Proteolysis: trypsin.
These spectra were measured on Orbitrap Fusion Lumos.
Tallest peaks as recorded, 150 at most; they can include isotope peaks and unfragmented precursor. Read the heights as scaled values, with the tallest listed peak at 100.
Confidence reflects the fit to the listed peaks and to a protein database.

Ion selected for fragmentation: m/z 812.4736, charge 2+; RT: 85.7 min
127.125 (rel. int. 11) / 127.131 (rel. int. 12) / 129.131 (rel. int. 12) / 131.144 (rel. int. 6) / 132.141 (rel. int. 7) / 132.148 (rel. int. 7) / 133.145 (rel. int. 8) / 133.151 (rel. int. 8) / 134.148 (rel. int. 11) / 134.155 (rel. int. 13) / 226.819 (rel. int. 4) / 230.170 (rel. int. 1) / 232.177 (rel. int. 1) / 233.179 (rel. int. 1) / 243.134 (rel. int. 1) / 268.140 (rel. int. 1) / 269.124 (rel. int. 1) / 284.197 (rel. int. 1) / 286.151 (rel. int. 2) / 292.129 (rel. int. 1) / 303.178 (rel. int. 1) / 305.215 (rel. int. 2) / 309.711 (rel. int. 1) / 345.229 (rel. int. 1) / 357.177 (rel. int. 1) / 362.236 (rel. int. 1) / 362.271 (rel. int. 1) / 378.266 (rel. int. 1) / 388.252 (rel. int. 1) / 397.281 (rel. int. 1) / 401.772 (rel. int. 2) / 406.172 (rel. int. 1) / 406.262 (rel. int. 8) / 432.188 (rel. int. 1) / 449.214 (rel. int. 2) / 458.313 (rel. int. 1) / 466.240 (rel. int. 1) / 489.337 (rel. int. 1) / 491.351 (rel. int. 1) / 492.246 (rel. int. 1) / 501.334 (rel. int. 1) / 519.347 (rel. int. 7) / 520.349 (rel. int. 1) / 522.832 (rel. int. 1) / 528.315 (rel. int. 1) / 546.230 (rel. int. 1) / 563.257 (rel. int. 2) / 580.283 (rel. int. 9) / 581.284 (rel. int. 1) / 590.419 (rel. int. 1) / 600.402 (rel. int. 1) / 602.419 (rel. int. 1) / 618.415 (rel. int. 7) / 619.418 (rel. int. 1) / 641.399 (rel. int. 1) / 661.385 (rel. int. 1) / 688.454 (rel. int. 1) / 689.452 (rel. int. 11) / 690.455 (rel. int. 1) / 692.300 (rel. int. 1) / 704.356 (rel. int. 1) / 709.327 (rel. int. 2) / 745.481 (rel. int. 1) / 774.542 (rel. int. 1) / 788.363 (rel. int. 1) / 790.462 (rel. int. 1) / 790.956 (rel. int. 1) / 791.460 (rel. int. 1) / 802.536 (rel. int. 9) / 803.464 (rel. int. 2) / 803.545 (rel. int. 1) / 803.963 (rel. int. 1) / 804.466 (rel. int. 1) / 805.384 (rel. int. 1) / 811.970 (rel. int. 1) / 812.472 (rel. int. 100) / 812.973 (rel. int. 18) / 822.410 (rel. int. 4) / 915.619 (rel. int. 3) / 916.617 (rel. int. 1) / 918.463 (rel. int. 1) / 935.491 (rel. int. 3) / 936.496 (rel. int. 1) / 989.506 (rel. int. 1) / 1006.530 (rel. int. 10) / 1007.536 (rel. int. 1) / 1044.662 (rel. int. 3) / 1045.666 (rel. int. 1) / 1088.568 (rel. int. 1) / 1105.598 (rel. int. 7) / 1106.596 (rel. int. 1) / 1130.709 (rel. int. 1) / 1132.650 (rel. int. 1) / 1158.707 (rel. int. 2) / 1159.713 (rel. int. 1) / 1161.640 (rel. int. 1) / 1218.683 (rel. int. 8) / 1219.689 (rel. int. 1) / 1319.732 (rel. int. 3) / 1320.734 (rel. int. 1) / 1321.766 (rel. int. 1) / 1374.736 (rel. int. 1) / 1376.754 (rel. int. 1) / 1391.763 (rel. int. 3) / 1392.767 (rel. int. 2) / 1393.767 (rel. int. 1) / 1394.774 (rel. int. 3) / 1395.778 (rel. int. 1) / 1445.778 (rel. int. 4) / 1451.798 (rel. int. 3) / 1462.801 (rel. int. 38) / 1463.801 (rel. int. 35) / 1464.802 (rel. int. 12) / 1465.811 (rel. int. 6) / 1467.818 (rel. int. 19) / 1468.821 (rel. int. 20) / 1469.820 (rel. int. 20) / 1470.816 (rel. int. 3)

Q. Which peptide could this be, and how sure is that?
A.
* [TMTpro]-TLVAILENYQR, 99%

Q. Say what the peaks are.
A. 812.47 [precursor++] | 812.97 [precursor++ isotope] | 134.16 [tag reporter] | 129.13 [tag reporter] | 127.13 [tag reporter] | 127.13 [tag reporter] | 689.45 [b4] | 134.15 [tag reporter] | 1006.53 [y8] | 580.28 [y4] | 802.54 [b5] | 133.15 [tag reporter] | 406.26 [b1] | 1218.68 [y10] | 133.15 [tag reporter] | 132.14 [tag reporter] | 618.42 [b3] | 132.15 [tag reporter] | 519.35 [b2] | 1105.60 [y9] | 131.14 [tag reporter] | 822.41 [y6] | 915.62 [b6] | 1044.66 [b7] | 935.49 [y7] | 563.26 [y4-NH3] | 305.22 [intact tag] | 709.33 [y5] | 803.46 [precursor-H2O++] | 286.15 [y2-NH3] | 449.21 [y3-NH3] | 1158.71 [b8] | 1007.54 [y8 isotope] | 1219.69 [y10 isotope] | 466.24 [y3] | 803.96 [precursor-H2O++ isotope] | 590.42 [a3] | 491.35 [a2] | 501.33 [b2-H2O] | 303.18 [y2] | 378.27 [a1] | 1106.60 [y9 isotope] | 774.54 [a5] | 581.28 [y4 isotope] | 1321.77 [b9] | 357.18 [int(LEN)] | 406.17 [int(NYQ)] | 243.13 [int(LE)] | 292.13 [int(YQ)] | 619.42 [b3 isotope] | 805.38 [y6-NH3] | 397.28 [int(LVAI)] | 692.30 [y5-NH3] | 918.46 [y7-NH3] | 989.51 [y8-NH3] | 690.46 [b4 isotope] | 284.20 [int(LVA)] | 804.47 [precursor-H2O++ 2nd isotope] | 803.55 [b5 isotope] | 936.50 [y7 isotope] | 520.35 [b2 isotope] | 1045.67 [b7 isotope] | 1130.71 [a8] | 600.40 [b3-H2O] | 1159.71 [b8 isotope] | 916.62 [b6 isotope] | 1088.57 [y9-NH3]

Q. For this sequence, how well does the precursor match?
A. The error is +0.6 ppm, given a calculated m/z of 812.4731.